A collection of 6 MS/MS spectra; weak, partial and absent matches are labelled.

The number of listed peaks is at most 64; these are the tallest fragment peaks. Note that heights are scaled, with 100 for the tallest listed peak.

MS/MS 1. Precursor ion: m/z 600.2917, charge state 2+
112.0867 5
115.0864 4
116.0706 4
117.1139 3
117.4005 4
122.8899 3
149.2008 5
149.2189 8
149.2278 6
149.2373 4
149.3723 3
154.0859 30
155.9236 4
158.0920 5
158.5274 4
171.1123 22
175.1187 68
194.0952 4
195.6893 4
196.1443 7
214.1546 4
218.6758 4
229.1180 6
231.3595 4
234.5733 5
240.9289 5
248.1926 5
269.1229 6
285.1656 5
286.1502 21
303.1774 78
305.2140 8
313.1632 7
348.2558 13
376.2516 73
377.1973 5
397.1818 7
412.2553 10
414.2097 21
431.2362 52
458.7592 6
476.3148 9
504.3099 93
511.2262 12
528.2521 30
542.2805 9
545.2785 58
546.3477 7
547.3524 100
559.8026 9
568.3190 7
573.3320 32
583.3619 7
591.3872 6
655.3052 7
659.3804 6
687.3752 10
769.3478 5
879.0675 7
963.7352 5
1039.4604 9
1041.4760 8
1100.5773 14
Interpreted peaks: [(504.3099, "b2"), (303.1774, "y2"), (376.2516, "b1"), (175.1187, "y1"), (545.2785, "y4"), (431.2362, "y3"), (528.2521, "y4-NH3"), (414.2097, "y3-NH3"), (286.1502, "y2-NH3"), (348.2558, "a1"), (476.3148, "a2"), (305.2140, "tag ion"), (158.0920, "y1-NH3"), (285.1656, "y2-H2O"), (112.0867, "immonium R-NH3")]
Suggested sequence: [+304.2071]-AQC[+45.9877]NQQR as its M+2 isotope, probability 0.70

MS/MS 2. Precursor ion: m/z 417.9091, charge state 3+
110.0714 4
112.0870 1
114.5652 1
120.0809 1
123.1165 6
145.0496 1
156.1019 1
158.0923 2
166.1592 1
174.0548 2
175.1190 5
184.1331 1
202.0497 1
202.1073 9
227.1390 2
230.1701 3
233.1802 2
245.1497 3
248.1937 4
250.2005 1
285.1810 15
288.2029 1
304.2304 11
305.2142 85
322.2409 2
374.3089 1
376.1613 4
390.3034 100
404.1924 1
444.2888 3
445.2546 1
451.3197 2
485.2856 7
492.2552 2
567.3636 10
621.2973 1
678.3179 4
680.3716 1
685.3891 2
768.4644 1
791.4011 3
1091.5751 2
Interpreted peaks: [(305.2142, "tag ion"), (175.1190, "y1"), (376.1613, "y2-NH3"), (678.3179, "y5"), (791.4011, "y6"), (492.2552, "y3"), (158.0923, "y1-NH3"), (112.0870, "immonium R-NH3"), (621.2973, "y4")]
Suggested sequence: [+304.2071]-RLGEVW[+31.9898]R, probability 0.40

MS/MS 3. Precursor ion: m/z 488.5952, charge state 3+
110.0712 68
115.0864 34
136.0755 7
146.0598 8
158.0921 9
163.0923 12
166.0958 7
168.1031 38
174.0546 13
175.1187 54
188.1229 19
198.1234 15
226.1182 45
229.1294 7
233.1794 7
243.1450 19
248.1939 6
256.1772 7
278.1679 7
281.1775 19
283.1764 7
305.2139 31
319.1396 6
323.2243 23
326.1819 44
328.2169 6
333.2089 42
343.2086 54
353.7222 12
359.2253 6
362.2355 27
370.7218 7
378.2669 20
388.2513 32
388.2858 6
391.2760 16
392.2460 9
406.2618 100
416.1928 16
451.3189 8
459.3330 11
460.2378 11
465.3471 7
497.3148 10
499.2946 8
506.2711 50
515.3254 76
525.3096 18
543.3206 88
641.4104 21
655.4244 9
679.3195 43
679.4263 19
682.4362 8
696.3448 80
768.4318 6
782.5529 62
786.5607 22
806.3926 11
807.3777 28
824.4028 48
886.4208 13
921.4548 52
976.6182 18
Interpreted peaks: [(406.2618, "b1"), (543.3206, "b2"), (696.3448, "y5"), (515.3254, "a2"), (110.0712, "immonium H"), (343.2086, "y3"), (175.1187, "y1"), (921.4548, "y7"), (506.2711, "y4"), (824.4028, "y6"), (226.1182, "internal PQ"), (326.1819, "y3-NH3"), (679.3195, "y5-NH3"), (305.2139, "tag ion"), (807.3777, "y6-NH3"), (378.2669, "a1"), (525.3096, "b2-H2O"), (416.1928, "internal PQW[+3.9949]"), (198.1234, "internal PQ-CO"), (158.0921, "y1-NH3"), (136.0755, "immonium Y"), (229.1294, "y2-NH3"), (768.4318, "b4"), (319.1396, "internal QW[+3.9949]")]
Suggested sequence: [+304.2071]-THPQW[+3.9949]YPAR, probability 0.90

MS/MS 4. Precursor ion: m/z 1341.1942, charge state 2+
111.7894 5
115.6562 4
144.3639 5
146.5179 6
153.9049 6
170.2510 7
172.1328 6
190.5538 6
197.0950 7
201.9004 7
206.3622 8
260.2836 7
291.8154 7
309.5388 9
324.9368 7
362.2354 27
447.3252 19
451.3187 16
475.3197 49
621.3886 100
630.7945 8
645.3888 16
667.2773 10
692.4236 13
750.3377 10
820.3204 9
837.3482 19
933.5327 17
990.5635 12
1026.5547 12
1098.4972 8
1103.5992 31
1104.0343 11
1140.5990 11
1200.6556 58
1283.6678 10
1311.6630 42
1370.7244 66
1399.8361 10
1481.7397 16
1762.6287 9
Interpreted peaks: [(621.3886, "y3"), (1370.7244, "y12"), (1200.6556, "y10"), (475.3197, "b2"), (1311.6630, "b11"), (1103.5992, "y9"), (362.2354, "b1"), (447.3252, "a2"), (933.5327, "y7"), (451.3187, "y1"), (1481.7397, "b13"), (645.3888, "b4"), (692.4236, "y4"), (1026.5547, "b8"), (1104.0343, "y21++"), (1140.5990, "b9"), (1283.6678, "a11")]
Suggested sequence: [+304.2071]-GLP[+15.9949]GPP[+15.9949]GNNGNP[+15.9949]GPP[+15.9949]GPSGAP[+15.9949]GK[+304.2071], probability 0.70

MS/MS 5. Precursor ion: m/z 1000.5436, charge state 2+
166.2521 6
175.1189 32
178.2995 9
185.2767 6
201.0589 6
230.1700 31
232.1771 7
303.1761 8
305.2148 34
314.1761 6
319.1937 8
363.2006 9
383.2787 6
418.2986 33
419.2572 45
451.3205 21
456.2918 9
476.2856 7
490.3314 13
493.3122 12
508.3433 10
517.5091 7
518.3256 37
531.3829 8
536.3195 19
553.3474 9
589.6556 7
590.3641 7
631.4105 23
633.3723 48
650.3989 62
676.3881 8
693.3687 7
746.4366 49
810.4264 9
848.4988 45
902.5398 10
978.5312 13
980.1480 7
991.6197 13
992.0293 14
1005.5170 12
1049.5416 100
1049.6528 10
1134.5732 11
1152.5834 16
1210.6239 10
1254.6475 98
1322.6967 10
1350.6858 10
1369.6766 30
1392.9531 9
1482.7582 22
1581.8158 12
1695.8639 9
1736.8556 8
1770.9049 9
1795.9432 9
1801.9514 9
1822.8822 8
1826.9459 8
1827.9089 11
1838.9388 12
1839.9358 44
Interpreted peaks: [(1049.5416, "y9-NH3"), (1254.6475, "y11"), (650.3989, "y6"), (746.4366, "b4"), (633.3723, "y6-NH3"), (848.4988, "y8"), (419.2572, "b1"), (518.3256, "b2"), (305.2148, "tag ion"), (175.1189, "y1"), (1369.6766, "y12"), (631.4105, "b3"), (1482.7582, "y13"), (536.3195, "y5-NH3"), (1152.5834, "b7"), (992.0293, "p-NH3++"), (490.3314, "a2"), (1581.8158, "y14"), (1134.5732, "b7-H2O"), (1322.6967, "a9"), (1350.6858, "b9"), (553.3474, "y5"), (1695.8639, "b13-NH3"), (363.2006, "internal PPPA"), (456.2918, "y4"), (476.2856, "internal PPPAL")]
Suggested sequence: [+304.2071]-NVLDTSW[+31.9898]PTPPPALR, probability 0.90

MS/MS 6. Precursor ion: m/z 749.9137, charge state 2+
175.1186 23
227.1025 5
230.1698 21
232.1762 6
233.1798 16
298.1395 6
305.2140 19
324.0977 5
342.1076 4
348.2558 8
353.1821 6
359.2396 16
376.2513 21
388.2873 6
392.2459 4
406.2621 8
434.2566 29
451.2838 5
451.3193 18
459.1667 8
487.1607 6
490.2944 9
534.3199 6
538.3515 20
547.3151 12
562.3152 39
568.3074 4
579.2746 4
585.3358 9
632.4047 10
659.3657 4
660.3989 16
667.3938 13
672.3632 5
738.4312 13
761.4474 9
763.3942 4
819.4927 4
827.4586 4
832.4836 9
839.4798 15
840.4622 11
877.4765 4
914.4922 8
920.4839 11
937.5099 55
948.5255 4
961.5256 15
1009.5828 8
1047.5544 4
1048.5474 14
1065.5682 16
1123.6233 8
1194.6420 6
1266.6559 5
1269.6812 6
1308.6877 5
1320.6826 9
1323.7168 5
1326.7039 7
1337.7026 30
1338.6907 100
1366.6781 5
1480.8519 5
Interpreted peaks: [(937.5099, "y9"), (562.3152, "b2"), (434.2566, "b1"), (175.1186, "y1"), (305.2140, "tag ion"), (1065.5682, "y10"), (359.2396, "y3"), (1048.5474, "y10-NH3"), (840.4622, "y8"), (920.4839, "y9-NH3"), (585.3358, "y5"), (406.2621, "a1"), (914.4922, "b6"), (353.1821, "internal PPAS"), (298.1395, "internal PEA"), (534.3199, "a2"), (672.3632, "y6"), (568.3074, "y5-NH3"), (1047.5544, "y10-H2O"), (579.2746, "internal PPASPE"), (659.3657, "b3"), (827.4586, "b5")]
Suggested sequence: [+304.2071]-EQPPASPEALR, probability 0.99

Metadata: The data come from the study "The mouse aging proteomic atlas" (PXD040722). The sample was sourced from Mus musculus. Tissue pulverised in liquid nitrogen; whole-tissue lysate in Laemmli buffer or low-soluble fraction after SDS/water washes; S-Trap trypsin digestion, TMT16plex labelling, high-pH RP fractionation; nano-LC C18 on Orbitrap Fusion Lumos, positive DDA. The proteins were cleaved with trypsin. Note that the instrument was Orbitrap Fusion Lumos.